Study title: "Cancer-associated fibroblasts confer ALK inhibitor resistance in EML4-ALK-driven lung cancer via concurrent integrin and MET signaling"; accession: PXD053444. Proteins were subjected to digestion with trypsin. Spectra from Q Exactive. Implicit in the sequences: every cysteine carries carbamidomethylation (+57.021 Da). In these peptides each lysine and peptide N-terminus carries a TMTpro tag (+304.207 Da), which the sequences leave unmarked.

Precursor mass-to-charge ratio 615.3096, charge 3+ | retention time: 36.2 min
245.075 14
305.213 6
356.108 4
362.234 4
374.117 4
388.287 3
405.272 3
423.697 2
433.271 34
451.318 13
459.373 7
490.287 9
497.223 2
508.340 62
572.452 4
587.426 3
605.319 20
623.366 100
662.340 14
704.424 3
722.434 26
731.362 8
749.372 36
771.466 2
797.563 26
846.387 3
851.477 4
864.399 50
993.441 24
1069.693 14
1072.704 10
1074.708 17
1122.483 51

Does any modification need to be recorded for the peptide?
No, there is none to report.

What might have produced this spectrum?
GAGDGSDEEVDGK
P(correct): 99%

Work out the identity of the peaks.
- 451.318: y1
- 508.340: y2
- 623.366: y3
- 722.434: y4
- 851.477: y5
- 362.234: b1
- 433.271: b2
- 490.287: b3
- 605.319: b4
- 662.340: b5
- 749.372: b6
- 864.399: b7
- 993.441: b8
- 1122.483: b9
- 704.424: y4-H2O
- 731.362: b6-H2O
- 846.387: b7-H2O
- 405.272: a2
- 245.075: int. DE
- 356.108: int. DEE-H2O
- 374.117: int. DEE
- 305.213: tag ion

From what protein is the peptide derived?
Myosin-9 (MYH9, P35579), residues 1938 to 1950.

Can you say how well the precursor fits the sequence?
From the calculated m/z, 615.3104, an error of -1.2 ppm follows.

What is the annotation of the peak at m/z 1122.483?
m/z: 1122.483 | Ion: b9 | Description: the first 9 residues (GAGDGSDEE), charge 1+